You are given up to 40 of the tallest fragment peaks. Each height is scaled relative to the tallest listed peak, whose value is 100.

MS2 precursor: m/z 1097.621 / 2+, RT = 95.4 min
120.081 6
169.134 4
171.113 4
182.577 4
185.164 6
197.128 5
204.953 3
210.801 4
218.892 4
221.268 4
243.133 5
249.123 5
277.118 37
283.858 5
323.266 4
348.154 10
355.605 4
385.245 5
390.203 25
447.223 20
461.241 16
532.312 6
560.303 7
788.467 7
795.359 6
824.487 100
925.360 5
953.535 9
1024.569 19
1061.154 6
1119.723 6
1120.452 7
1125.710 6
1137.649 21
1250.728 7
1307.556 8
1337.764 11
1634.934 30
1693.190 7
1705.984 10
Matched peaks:
imm F	120.081
int. PV-28	169.134
int. VA	171.113
int. PV	197.128
int. EI	243.133
a2	249.123
b2	277.118
int. SILA	385.245
b3	390.203
a5	532.312
b5	560.303
y8	824.487
y9	953.535
y10	1024.569
y11	1137.649
y12	1250.728
y13	1337.764
y16	1634.934
y17	1705.984
Putative IDs: {"FEIVAPSLSILAEPPVAVVDK": 0.99}
Modified residues: none; Elemental formula: C103H168N22O30; Calculated mass: 2193.2297 Da; Share of listed intensity explained: 69%; Bonds covered: 10 of 20; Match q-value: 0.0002; Protein's organism: Candidatus Thiodictyon

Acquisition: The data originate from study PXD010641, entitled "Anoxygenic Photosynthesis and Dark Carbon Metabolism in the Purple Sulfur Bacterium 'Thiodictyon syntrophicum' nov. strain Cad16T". The origin of the sample is Candidatus Thiodictyon syntrophicum str. Cad16. Conditions of this sample: strain: Cad16T; genome: GCA_002813775.1; material: cells from in situ dialysis bag culture; medium: autotrophic Pfennig's medium II; setting: Lake Cadagno chemocline, in situ. The digesting enzyme was trypsin. Spectra were acquired by HCD fragmentation; the instrument was Q Exactive.